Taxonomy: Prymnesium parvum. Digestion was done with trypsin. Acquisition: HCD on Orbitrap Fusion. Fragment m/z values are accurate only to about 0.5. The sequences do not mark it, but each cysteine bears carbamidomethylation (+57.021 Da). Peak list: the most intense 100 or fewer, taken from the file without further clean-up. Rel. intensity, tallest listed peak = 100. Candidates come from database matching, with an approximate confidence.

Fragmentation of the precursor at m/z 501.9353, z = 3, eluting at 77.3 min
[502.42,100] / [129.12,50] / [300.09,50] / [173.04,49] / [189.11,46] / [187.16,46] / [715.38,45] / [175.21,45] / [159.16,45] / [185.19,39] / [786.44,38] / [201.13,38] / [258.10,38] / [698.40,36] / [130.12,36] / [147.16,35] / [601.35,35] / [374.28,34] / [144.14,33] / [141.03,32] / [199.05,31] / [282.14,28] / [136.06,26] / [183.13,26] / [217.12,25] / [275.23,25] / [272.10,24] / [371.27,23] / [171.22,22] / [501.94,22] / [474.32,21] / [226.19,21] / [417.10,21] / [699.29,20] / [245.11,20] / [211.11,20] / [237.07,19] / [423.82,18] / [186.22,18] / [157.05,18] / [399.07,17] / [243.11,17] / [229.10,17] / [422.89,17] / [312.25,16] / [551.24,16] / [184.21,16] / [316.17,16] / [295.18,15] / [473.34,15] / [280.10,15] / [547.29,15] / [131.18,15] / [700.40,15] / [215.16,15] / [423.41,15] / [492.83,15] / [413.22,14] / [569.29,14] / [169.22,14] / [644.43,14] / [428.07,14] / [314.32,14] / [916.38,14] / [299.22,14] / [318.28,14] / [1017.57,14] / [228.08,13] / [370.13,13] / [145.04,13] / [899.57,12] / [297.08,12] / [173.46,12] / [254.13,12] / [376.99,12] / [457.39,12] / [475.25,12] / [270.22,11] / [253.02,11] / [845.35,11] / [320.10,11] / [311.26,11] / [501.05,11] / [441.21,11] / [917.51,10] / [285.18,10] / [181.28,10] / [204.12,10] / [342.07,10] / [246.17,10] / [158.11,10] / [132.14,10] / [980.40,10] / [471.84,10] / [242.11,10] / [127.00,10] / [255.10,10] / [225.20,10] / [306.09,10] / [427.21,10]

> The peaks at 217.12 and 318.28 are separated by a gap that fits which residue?
Taking the difference yields 101.16, in agreement with threonine (T), residue mass 101.05.

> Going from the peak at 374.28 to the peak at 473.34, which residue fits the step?
The peaks are 99.06 apart, matching valine (V) with residue mass 99.07.

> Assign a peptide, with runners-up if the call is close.
DTTVSTLANQVVQK
Posterior probability: 0.99
Close rivals: none in contention

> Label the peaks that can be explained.
147.16 y1, 275.23 y2, 374.28 y3, 473.34 y4, 601.35 y5, 715.38 y6, 786.44 y7, 899.57 y8, 644.43 y12^2, 217.12 b2, 318.28 b3, 129.12 y1-H2O, 189.11 a2

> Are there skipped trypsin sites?
Count: 0.